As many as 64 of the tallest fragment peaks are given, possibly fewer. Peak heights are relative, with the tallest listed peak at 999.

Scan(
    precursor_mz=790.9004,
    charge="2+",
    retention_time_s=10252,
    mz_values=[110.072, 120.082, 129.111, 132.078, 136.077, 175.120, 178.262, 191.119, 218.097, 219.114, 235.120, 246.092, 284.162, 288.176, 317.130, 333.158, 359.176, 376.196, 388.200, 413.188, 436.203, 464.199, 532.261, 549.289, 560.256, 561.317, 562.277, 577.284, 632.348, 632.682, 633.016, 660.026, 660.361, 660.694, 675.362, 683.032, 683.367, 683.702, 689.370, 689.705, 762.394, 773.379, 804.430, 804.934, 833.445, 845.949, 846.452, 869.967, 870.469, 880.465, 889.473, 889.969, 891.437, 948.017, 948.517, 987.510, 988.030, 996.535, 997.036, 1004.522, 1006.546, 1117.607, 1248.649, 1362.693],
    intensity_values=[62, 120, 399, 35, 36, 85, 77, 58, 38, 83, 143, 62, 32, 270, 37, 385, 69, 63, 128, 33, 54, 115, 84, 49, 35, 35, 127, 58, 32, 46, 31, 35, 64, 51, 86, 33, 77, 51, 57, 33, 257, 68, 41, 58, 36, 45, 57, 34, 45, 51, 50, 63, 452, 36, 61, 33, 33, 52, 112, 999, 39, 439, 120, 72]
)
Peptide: FANMIIESLWNSR
Match confidence: 0.99
Modifications: none
Chemical formula: C71H109N19O20S
Mass error: +2.9 ppm
Bond coverage: 10 of 12
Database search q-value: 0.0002
Protein match: Glucose-6-phosphate 1-dehydrogenase (zwf2, Q2KAZ6)
Location: 196-208
Measured neutral mass: 1579.786 Da
Order not shown by the fragments: F1-A2, N11-S12
Fragment matches: 175.120 -> y1, 376.196 -> y3, 562.277 -> y4, 675.362 -> y5, 762.394 -> y6, 891.437 -> y7, 1004.522 -> y8, 1117.607 -> y9, 1248.649 -> y10, 1362.693 -> y11, 219.114 -> b2, 333.158 -> b3, 464.199 -> b4, 577.284 -> b5, 560.256 -> b5-NH3, 191.119 -> a2, 436.203 -> a4, 549.289 -> a5, 218.097 -> NM-CO internal, 246.092 -> NM internal, 317.130 -> ANM internal, 359.176 -> NMI internal, 120.082 -> imm. F

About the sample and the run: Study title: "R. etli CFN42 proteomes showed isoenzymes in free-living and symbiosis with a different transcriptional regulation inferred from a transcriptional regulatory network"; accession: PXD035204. Material from Rhizobium etli CFN 42 was analysed. Proteolysis was carried out with trypsin. Spectra were recorded on LTQ using HCD fragmentation.